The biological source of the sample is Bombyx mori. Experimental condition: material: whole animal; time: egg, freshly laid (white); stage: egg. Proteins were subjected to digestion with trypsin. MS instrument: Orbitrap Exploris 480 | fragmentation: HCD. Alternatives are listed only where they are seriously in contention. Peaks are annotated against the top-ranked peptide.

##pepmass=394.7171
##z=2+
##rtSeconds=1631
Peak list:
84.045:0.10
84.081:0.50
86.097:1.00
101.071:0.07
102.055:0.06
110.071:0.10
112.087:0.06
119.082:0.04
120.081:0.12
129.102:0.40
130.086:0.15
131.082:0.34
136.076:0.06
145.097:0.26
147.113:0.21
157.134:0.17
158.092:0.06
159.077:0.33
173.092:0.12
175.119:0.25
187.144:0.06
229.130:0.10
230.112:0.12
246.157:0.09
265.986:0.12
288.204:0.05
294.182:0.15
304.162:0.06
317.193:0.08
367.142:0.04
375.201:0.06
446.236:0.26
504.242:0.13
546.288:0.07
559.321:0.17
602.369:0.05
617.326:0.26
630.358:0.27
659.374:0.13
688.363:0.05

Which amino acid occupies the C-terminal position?
Arginine, written R.

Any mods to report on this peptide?
No, none.

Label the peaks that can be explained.
y1 +R at 175.119, y2 +A at 246.157, y3 +A at 317.193, y4 +E at 446.236, y5 +I at 559.321, y6 +A at 630.358, b2 +SA at 159.077, b3 +A at 230.112, y1-NH3 at 158.092, y2-NH3 at 229.130, a2 at 131.082, E-H2O immonium at 84.045, L/I immonium at 86.097, E immonium at 102.055, R-NH3 immonium at 112.087

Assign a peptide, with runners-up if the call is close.
1. SAAIEAAR | 99%
Probably co-isolated: TALEEAR, charge 2, m/z 395.21; its peaks: b2 at 173.092, y3 at 375.201, y4 at 504.242, y5 at 617.326, y6 at 688.363